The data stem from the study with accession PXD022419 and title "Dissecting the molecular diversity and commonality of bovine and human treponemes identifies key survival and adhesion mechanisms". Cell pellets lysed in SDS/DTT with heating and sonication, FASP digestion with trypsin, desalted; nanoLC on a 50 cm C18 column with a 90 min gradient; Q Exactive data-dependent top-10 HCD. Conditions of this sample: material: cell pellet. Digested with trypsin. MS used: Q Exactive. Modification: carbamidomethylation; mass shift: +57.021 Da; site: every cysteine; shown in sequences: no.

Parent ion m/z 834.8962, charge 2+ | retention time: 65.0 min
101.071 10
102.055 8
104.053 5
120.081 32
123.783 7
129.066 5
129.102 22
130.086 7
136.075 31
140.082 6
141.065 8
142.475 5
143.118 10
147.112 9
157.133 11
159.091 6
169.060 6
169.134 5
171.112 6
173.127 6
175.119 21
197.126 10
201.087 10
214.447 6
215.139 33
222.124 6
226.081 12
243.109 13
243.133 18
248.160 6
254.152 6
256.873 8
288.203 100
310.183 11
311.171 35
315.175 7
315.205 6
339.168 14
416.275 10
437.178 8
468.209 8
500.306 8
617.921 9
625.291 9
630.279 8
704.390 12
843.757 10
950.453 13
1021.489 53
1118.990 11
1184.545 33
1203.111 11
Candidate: QGGLEYADMLSTDLR - 65%; alternatively QGGIEYADMLSTDLR - 30%
Leucine and isoleucine cannot be told apart here.
Peak assignments for the leading candidate:
mz,ion
101.071,a1
102.055,immonium E
104.053,immonium M
136.075,immonium Y
143.118,internal-GL-CO
169.060,b2-NH3
171.112,internal-GL
175.119,y1
215.139,internal-LE-CO
226.081,b3-NH3
243.109,b3
243.133,internal-LE
288.203,y2
339.168,b4-NH3
468.209,b5-NH3
630.279,b6-H2O
704.390,y6
950.453,y8
1021.489,y9
1184.545,y10